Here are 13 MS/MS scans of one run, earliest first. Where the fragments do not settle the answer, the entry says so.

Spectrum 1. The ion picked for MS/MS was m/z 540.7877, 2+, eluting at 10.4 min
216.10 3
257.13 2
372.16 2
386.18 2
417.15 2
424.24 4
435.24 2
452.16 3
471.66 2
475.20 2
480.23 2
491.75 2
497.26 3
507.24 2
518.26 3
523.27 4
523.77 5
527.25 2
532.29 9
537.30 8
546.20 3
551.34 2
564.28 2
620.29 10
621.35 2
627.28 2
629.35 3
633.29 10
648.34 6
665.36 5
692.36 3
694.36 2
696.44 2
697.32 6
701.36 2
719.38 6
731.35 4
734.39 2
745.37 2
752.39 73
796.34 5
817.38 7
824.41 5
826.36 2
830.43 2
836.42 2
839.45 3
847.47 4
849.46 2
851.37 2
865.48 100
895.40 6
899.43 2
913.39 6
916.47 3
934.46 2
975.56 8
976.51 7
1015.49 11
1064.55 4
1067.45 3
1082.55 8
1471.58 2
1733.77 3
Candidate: not identified
Some peaks fit a peptide that may have been co-isolated: SQLSQQYVK, charge 2, m/z 540.79; its peaks: y4+ 537.30, y5+ 665.36, y6+ 752.39, y7+ 865.48, b8+ 934.46

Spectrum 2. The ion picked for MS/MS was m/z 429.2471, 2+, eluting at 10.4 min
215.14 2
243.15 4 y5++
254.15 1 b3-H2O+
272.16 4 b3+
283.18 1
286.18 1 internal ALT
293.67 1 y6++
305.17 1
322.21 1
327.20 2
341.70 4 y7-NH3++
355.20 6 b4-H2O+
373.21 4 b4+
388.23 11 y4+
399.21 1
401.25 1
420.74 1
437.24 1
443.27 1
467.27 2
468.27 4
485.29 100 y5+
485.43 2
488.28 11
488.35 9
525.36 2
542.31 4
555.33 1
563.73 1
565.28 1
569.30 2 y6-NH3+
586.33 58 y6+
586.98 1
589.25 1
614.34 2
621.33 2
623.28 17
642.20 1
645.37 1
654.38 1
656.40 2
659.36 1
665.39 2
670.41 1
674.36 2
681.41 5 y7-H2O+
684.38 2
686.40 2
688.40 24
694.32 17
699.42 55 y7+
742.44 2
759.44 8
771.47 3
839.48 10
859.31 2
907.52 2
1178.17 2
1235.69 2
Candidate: SALTPGGVR (confidence 85%)
Share of listed intensity explained: 62% | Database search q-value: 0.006

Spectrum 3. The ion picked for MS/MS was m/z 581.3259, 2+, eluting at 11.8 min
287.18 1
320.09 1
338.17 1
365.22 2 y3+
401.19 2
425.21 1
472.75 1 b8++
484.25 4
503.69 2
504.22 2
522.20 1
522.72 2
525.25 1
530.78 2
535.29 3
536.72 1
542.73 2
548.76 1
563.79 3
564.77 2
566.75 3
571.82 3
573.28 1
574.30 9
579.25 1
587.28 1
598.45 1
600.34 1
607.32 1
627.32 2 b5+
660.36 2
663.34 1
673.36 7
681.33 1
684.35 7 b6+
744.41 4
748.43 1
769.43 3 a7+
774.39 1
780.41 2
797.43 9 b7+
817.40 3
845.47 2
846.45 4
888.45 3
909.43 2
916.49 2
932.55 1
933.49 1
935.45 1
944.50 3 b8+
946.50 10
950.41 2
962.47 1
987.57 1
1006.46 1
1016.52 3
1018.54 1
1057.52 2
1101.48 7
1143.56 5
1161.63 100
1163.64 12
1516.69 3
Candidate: RQENVGIFAK (confidence 75%)

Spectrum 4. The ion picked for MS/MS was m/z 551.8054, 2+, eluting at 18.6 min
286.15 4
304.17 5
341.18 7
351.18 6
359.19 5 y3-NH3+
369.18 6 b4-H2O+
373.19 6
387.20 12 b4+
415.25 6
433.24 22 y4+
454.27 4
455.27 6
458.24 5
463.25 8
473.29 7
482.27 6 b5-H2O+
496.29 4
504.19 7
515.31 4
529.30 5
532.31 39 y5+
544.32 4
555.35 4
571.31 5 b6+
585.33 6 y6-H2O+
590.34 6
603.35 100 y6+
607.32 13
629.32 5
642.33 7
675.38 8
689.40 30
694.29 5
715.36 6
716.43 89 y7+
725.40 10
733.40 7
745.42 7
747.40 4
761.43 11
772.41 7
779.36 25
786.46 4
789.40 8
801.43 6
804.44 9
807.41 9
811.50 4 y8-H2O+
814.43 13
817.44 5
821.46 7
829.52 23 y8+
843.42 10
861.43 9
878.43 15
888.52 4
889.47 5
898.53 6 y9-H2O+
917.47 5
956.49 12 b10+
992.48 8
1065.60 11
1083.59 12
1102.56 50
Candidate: EGSLLAVGTQK (confidence 85%)
Share of listed intensity explained: 43% | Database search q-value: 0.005

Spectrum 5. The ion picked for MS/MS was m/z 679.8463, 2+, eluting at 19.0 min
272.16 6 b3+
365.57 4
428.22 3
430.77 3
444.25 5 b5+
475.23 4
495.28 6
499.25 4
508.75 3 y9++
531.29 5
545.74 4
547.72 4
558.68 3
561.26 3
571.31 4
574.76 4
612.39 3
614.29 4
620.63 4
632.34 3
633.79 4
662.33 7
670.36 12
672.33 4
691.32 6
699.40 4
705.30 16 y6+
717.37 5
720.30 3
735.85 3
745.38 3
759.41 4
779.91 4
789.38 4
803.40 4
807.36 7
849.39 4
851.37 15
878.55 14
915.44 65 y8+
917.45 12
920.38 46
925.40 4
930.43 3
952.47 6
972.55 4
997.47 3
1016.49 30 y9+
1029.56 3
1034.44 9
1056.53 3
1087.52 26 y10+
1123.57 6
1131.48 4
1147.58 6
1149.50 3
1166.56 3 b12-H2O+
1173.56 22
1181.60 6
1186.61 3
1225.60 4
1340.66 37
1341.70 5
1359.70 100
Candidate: SALATPLGSC[+57.0215]PER (confidence 45%)

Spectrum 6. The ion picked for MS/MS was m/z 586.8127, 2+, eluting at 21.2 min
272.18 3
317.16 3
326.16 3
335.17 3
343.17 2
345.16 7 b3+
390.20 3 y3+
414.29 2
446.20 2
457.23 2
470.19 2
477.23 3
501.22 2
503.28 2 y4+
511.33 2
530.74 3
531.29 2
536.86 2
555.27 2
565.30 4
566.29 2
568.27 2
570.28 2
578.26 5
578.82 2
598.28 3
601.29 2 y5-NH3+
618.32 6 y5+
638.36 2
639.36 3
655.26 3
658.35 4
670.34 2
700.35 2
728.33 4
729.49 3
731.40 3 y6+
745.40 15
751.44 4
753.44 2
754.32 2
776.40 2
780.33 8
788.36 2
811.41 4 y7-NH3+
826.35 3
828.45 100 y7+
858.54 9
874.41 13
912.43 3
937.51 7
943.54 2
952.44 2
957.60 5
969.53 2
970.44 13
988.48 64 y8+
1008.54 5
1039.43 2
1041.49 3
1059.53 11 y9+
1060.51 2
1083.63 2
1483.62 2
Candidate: LAC[+57.0215]PIDIENK (confidence 90%)
Share of listed intensity explained: 52% | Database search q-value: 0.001

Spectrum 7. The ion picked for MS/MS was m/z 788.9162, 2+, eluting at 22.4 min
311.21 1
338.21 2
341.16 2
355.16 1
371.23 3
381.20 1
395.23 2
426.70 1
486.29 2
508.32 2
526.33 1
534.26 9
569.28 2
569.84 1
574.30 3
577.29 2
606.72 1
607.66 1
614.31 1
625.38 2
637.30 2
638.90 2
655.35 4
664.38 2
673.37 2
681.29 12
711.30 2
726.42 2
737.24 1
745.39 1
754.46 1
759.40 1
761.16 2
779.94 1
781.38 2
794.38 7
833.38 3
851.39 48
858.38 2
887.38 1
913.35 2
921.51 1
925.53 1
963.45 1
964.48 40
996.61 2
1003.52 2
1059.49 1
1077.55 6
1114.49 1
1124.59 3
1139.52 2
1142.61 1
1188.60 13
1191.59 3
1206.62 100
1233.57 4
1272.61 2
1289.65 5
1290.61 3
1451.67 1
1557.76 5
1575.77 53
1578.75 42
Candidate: none found

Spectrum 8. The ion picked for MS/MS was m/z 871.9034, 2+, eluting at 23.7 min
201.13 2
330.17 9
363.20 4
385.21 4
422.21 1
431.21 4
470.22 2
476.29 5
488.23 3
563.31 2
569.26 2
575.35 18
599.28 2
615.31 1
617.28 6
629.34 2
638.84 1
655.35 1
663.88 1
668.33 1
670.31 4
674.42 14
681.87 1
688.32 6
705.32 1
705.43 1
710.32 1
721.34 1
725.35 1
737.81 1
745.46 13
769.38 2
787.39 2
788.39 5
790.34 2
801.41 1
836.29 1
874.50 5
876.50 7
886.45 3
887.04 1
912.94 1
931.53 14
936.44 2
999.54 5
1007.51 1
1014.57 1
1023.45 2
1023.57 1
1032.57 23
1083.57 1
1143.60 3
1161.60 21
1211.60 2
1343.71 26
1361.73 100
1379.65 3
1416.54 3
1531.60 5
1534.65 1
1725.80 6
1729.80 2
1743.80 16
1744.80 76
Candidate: unidentified

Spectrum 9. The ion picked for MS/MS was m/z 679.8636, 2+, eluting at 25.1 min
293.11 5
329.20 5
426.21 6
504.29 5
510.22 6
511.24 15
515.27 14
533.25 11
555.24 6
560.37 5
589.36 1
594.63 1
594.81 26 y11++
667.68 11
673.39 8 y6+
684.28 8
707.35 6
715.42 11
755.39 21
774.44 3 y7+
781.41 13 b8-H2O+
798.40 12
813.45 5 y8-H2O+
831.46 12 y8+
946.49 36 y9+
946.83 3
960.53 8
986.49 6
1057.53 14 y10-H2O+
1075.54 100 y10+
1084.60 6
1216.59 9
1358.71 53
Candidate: GLIEDGTLGEVQK (confidence 98%)
Share of listed intensity explained: 48% | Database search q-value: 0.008

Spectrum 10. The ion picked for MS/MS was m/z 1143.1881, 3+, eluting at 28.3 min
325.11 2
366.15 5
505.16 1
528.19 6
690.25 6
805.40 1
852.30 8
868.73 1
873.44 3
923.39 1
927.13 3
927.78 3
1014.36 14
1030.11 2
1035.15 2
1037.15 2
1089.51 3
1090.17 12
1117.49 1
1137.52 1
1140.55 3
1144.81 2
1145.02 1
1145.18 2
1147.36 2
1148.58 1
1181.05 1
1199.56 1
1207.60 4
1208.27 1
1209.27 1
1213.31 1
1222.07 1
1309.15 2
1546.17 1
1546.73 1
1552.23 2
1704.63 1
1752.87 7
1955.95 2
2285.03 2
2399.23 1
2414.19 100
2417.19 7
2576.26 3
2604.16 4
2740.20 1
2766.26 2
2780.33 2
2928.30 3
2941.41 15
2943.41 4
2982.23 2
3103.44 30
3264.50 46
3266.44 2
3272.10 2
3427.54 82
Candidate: no peptide assigned

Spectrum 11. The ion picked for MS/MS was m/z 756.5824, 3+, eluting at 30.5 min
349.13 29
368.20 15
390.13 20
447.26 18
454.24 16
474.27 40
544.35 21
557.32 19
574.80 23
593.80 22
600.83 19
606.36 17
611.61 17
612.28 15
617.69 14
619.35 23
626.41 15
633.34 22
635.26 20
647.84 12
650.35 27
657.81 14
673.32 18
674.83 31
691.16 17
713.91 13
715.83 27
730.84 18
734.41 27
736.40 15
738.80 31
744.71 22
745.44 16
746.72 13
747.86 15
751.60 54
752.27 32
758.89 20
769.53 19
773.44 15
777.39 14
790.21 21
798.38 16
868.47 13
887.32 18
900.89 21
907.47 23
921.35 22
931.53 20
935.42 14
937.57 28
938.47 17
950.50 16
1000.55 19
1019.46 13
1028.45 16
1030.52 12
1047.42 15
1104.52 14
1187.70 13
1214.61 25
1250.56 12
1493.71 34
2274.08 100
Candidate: unknown

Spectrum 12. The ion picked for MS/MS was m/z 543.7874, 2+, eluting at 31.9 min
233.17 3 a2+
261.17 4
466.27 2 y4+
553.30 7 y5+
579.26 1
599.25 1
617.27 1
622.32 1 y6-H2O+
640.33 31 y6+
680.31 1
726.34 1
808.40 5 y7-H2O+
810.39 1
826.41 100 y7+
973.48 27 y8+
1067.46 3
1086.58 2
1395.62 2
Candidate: LFWSSFATK (confidence 99%)
Share of listed intensity explained: 91% | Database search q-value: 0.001

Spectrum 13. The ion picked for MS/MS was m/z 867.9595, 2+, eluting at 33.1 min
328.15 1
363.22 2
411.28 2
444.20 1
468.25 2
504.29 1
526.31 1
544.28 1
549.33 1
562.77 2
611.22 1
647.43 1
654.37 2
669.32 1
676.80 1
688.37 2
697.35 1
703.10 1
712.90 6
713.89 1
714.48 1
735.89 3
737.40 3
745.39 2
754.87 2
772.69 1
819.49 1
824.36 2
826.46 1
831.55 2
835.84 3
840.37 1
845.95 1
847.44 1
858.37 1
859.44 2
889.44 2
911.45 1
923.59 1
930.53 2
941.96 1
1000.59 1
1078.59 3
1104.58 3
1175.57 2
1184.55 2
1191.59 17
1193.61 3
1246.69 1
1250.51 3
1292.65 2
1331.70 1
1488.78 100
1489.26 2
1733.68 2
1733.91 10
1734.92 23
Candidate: not identified

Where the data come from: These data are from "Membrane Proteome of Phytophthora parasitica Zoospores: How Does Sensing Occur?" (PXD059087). This sample is of Phytophthora nicotianae origin. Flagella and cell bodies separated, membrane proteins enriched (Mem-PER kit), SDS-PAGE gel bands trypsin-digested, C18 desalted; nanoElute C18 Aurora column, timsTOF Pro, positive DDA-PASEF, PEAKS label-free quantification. The sample: material: zoospore flagella membrane fraction; time: zoospore stage; medium: V8 liquid medium, then 2% water agar for 7 days, zoospores released in water; extract: membrane-enriched (Mem-PER), SDS-PAGE gel band in-gel tryptic digest. Cleavage enzyme: trypsin. Instrument used: timsTOF Pro.